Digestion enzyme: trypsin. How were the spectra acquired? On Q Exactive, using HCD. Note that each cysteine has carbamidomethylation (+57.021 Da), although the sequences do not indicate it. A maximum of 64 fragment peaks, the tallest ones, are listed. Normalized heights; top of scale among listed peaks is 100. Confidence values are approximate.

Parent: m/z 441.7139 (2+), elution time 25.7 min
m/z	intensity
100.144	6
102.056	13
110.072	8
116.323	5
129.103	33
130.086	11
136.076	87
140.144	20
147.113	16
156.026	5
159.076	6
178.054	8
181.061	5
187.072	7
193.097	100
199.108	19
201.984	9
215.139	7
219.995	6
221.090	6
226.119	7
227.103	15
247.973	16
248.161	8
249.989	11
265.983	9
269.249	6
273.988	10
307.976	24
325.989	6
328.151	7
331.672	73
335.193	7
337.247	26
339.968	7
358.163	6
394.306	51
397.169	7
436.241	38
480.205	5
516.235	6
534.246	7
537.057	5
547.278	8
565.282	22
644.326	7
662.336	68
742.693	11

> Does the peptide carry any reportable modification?
The answer is no.

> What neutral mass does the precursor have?
Applying (m/z − 1.00728) × 2 yields 881.413 Da.

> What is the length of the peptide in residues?
Its length is 8 residues.

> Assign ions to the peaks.
* 147.113 = y1
* 248.161 = y2
* 335.193 = y3
* 436.241 = y4
* 565.282 = y5
* 662.336 = y6
* 331.672 = y6^2+
* 221.090 = b2
* 129.103 = y1-18
* 130.086 = y1-17
* 547.278 = y5-18
* 644.326 = y6-18
* 193.097 = a2
* 199.108 = internal-PE-28
* 227.103 = internal-PE
* 328.151 = internal-PET
* 516.235 = internal-PETST
* 102.056 = E immonium
* 136.076 = Y immonium

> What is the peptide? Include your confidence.
GYPETSTK
Conf.: 99%

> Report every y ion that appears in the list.
y1, y2, y3, y4, y5 and y6.

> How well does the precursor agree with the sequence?
The deviation from the calculated m/z of 441.7138 is +0.2 ppm.

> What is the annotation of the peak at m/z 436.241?
The ion y4 gives the peak at m/z 436.241; it corresponds to the last 4 residues (TSTK), charge 1+.